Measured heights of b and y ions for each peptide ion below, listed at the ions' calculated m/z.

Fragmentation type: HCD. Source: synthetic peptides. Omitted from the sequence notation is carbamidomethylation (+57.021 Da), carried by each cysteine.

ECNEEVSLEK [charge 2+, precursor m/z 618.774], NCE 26
147.113 [190] [y1] 276.155 [258] [y2] 290.081 [214] [b2] 389.239 [157] [y3] 404.123 [32] [b3]
474.238 [78] [y8++] 476.271 [999] [y4] 533.166 [33] [b4] 554.253 [157] [y9++] 575.340 [530] [y5]
662.209 [35] [b5] 704.383 [631] [y6] 761.277 [11] [b6] 833.425 [328] [y7] 947.468 [783] [y8]
1090.436 [12] [b9] 1107.499 [29] [y9]

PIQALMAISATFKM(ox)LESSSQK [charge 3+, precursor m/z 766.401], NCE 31
147.113 [174] [y1] 211.144 [983] [b2] 225.121 [57] [y4++] 275.171 [93] [y2] 339.203 [999] [b3]
362.203 [157] [y3] 410.240 [693] [b4] 449.235 [104] [y4] 523.324 [290] [b5] 527.266 [96] [y9++]
536.267 [299] [y5] 600.800 [30] [y10++] 651.324 [79] [y11++] 654.364 [183] [b6] 665.310 [176] [y6]
686.842 [66] [y12++] 725.401 [216] [b7] 730.359 [229] [y13++] 760.404 [92] [b14++] 778.394 [161] [y7]
786.901 [214] [y14++] 822.419 [410] [y15++] 838.486 [88] [b8] 887.939 [540] [y16++] 925.430 [223] [y8]
944.481 [429] [y17++] 980.000 [683] [y18++] 1012.016 [399] [b19++] 1044.029 [885] [y19++] 1053.525 [152] [y9]
1100.571 [173] [y20++] 1200.593 [94] [y10] 1301.641 [125] [y11] 1372.678 [106] [y12] 1459.710 [214] [y13]
1572.794 [51] [y14] 1643.831 [23] [y15]

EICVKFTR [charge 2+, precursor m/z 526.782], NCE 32
175.119 [231] [y1] 243.134 [115] [b2] 276.167 [145] [y2] 276.169 [145] [y4++] 403.165 [160] [b3]
405.718 [811] [y6++] 423.235 [476] [y3] 462.260 [258] [y7++] 551.330 [819] [y4] 650.398 [484] [y5]
810.429 [999] [y6] 878.444 [16] [b7]

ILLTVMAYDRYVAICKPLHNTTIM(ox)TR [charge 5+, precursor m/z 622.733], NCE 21
175.119 [9] [y1] 227.175 [999] [b2] 340.259 [109] [b3] 426.716 [23] [y7++] 441.307 [28] [b4]
495.245 [14] [y8++] 534.281 [23] [y13+++] 536.286 [21] [y4] 540.376 [15] [b5] 557.961 [37] [y14+++]
590.983 [15] [y15+++] 600.314 [86] [y10++] 637.334 [64] [y5] 645.338 [15] [y16+++] 664.361 [22] [y11++]
697.371 [30] [y17+++] 735.714 [19] [y18+++] 738.381 [46] [y6] 744.377 [57] [y12++] 790.068 [91] [y19+++]
800.919 [37] [y13++] 813.747 [186] [y20+++] 836.437 [107] [y14++] 852.424 [39] [y7] 857.427 [241] [y21+++]
885.971 [20] [y15++] 890.450 [223] [y22+++] 924.133 [106] [y23+++]

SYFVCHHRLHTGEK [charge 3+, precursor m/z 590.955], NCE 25
147.113 [15] [y1] 251.103 [182] [b2] 398.171 [58] [b3] 420.738 [15] [y7++] 489.267 [68] [y8++]
544.248 [15] [b8++] 557.797 [51] [y9++] 637.812 [193] [y10++] 669.320 [12] [b10++] 687.346 [358] [y11++]
760.881 [999] [y12++] 812.875 [87] [b13++] 842.412 [18] [y13++]

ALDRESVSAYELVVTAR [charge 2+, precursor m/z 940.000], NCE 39
175.119 [999] [y1] 185.128 [219] [b2] 246.156 [165] [y2] 300.155 [151] [b3] 347.204 [203] [y3]
446.272 [225] [y4] 456.257 [178] [b4] 465.238 [118] [b9++] 545.341 [130] [y5] 658.425 [385] [y6]
787.467 [163] [y7] 790.426 [484] [y14++] 858.432 [121] [b8] 929.469 [556] [b9] 950.531 [212] [y8]
1021.568 [171] [y9] 1092.532 [207] [b10] 1108.600 [604] [y10] 1207.668 [175] [y11] 1221.575 [822] [b11]
1294.700 [377] [y12] 1334.659 [186] [b12] 1423.743 [293] [y13]

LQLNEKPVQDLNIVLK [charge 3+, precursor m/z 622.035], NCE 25
147.113 [47] [y1] 242.150 [411] [b2] 260.197 [41] [y2] 355.234 [45] [b3] 359.265 [10] [y3]
461.771 [9] [b8++] 472.349 [9] [y4] 569.845 [41] [y10++] 583.314 [11] [b10++] 586.392 [25] [y5]
633.893 [37] [y11++] 696.878 [10] [b12++] 698.414 [36] [y12++] 699.476 [30] [y6] 753.420 [12] [b13++]
755.435 [250] [y13++] 802.954 [18] [b14++] 811.977 [999] [y14++] 814.503 [54] [y7] 876.007 [54] [y15++]
942.562 [25] [y8] 1138.683 [108] [y10]

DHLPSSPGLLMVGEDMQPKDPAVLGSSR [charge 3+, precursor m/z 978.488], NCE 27
175.119 [18] [y1] 253.093 [858] [b2] 262.151 [6] [y2] 366.177 [999] [b3] 406.204 [42] [y4]
452.730 [8] [b9++] 463.230 [5] [b4] 509.272 [14] [b10++] 519.289 [43] [y5] 550.262 [12] [b5]
563.814 [61] [y11++] 574.792 [6] [b11++] 618.357 [13] [y6] 624.326 [5] [b12++] 637.294 [39] [b6]
693.364 [32] [y13++] 750.877 [11] [y14++] 774.872 [5] [b15++] 786.447 [365] [y8] 791.368 [5] [b8]
815.399 [6] [y15++] 843.909 [22] [y16++] 893.444 [21] [y17++] 901.474 [51] [y9] 904.452 [17] [b9]
958.964 [21] [y18++] 1015.506 [35] [y19++] 1016.995 [7] [b19++] 1017.536 [20] [b10] 1029.569 [10] [y10]
1072.048 [8] [y20++] 1074.509 [14] [b20++] 1100.559 [15] [y21++] 1126.621 [171] [y11] 1148.577 [16] [b11]
1149.085 [182] [y22++] 1192.601 [56] [y23++] 1208.088 [4] [b23++] 1236.117 [27] [y24++] 1247.645 [21] [b12]
1254.680 [12] [y12] 1264.630 [4] [b24++] 1284.643 [717] [y25++] 1341.186 [58] [y26++] 1385.721 [35] [y13]
1433.709 [8] [b14] 1500.748 [14] [y14] 1548.736 [13] [b15] 1629.790 [7] [y15] 1679.777 [5] [b16]
1686.812 [46] [y16] 1785.880 [17] [y17] 1807.835 [9] [b17] 1916.920 [7] [y18]

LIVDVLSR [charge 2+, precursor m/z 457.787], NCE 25
175.119 [11] [y1] 227.175 [466] [b2] 237.655 [2] [y4++] 262.151 [32] [y2] 326.244 [29] [b3]
344.703 [40] [y6++] 375.235 [70] [y3] 401.245 [14] [y7++] 441.271 [22] [b4] 474.303 [131] [y4]
540.339 [9] [b5] 589.330 [273] [y5] 653.423 [1] [b6] 688.399 [999] [y6] 801.483 [52] [y7]